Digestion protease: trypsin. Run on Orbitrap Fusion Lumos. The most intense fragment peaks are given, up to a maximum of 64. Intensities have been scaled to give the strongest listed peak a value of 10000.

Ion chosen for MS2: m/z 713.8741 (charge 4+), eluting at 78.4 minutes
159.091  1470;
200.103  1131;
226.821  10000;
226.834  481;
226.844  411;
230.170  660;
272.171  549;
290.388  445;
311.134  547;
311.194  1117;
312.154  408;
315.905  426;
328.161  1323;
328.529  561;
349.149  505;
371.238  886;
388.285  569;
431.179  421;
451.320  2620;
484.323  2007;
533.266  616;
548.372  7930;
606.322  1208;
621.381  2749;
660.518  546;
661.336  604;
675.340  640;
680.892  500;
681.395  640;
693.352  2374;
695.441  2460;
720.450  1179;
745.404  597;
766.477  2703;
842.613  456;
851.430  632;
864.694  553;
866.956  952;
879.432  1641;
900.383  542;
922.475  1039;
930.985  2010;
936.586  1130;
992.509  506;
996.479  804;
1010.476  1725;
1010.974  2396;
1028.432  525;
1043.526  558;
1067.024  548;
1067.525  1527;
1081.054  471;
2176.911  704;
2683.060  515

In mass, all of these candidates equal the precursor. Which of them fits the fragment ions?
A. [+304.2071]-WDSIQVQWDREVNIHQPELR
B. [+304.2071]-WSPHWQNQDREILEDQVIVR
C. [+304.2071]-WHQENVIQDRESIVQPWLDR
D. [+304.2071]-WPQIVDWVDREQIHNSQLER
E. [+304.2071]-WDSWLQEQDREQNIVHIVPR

E = [+304.2071]-WDSWLQEQDREQNIVHIVPR. b and y ions matched: 2 for A, 0 for B, 1 for C, 1 for D and 15 for E.

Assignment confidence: high
Peak annotations: 621.381 [y5+], 1010.974 [b13++ M+1], 693.352 [b3+], 930.985 [y15++], 484.323 [y4+], 1010.476 [b13++], 879.432 [b4+], 159.091 [imm W], 606.322 [b2+], 720.450 [y6+], 311.194 [y5++], 922.475 [y15-NH3++], 866.956 [y14++], 371.238 [y3+], 675.340 [b3-H2O+], 681.395 [y11++ M+1], 851.430 [a4+], 272.171 [y2+], 1067.024 [b14++], 992.509 [b5+], 680.892 [y11++]